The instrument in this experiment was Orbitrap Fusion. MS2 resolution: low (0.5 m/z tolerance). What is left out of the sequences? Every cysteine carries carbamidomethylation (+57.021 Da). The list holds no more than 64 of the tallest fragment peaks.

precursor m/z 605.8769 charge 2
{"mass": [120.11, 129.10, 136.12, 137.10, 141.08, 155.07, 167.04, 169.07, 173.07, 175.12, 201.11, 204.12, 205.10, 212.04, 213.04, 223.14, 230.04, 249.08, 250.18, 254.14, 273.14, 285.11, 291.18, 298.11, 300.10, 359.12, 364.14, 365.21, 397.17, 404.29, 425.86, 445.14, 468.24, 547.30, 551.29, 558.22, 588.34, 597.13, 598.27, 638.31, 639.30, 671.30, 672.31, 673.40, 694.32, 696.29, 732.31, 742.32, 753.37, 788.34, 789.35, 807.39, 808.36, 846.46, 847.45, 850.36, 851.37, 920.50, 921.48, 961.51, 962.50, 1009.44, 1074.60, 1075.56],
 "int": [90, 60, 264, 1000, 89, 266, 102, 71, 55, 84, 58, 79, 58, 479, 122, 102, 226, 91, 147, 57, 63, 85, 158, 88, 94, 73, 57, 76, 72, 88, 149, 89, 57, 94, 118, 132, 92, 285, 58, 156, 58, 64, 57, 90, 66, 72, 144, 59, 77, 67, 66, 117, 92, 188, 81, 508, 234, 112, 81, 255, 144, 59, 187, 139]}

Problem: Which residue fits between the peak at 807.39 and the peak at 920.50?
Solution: Difference 113.11, in line with leucine or isoleucine (L/I) (residue mass 113.08).

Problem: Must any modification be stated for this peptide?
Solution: Modified: yes (a heavy SILAC label on K1, a heavy SILAC label on K9 and a heavy SILAC label on K10).

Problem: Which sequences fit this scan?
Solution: K[Label:13C(6)15N(2)]LDEEALLK[Label:13C(6)15N(2)]K[Label:13C(6)15N(2)]
Estimated confidence: 0.99
Other contenders: n/a

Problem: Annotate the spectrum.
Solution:
y1-H2O	137.10
y1	155.07
b2	250.18
y2-H2O	273.14
y2	291.18
y6^2	359.12
b3	365.21
y3	404.29
y5	588.34
precursor-H2O^2	597.13
b6	694.32
b7	807.39
y7	846.46
y7 isotope	847.45
b8	920.50
b8 isotope	921.48
y8	961.51
y8 isotope	962.50
y9	1074.60
y9 isotope	1075.56

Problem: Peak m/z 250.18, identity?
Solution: m/z 250.18: b2, the first 2 residues (KL), charge 1+.

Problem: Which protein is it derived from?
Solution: U4/U6.U5 tri-snRNP-associated protein 1 (SART1, O43290), residues 749 to 758.